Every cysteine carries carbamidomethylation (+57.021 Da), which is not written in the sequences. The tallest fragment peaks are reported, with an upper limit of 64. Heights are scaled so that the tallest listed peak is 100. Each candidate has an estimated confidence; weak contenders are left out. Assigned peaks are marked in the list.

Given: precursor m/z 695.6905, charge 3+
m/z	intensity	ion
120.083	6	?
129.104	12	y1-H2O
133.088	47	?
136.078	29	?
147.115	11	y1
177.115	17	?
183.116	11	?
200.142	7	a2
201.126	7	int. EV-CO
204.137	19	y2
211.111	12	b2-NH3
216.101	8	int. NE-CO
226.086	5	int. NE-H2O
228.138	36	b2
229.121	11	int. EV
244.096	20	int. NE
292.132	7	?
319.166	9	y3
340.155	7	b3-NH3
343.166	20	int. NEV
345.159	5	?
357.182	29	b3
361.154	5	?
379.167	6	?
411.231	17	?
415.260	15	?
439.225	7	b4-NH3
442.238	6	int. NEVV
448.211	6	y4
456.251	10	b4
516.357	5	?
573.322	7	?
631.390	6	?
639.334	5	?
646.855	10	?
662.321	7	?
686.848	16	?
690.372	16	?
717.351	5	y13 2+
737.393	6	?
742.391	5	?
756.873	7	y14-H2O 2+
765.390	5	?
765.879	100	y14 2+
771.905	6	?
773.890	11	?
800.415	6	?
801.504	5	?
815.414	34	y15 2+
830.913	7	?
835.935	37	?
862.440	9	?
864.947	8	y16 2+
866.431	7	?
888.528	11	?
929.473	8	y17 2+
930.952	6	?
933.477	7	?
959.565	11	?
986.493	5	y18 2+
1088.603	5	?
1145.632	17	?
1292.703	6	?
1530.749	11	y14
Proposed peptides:
1) INEVVPSDEADKNILEN(deam)GK - very high
Chemical formula: C88H145N23O35 | Monoisotopic mass: 2084.0273 Da | Precursor error: +10.7 ppm

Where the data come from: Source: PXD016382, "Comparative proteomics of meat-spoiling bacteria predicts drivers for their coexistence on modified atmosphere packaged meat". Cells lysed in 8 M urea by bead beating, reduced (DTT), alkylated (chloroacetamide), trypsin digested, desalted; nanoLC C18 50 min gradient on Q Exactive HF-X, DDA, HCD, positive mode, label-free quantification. Sample conditions: material: bacterial cells; medium: meat simulation medium; time: exponential growth phase. Enzyme: trypsin. Acquisition: HCD on Q Exactive HF-X.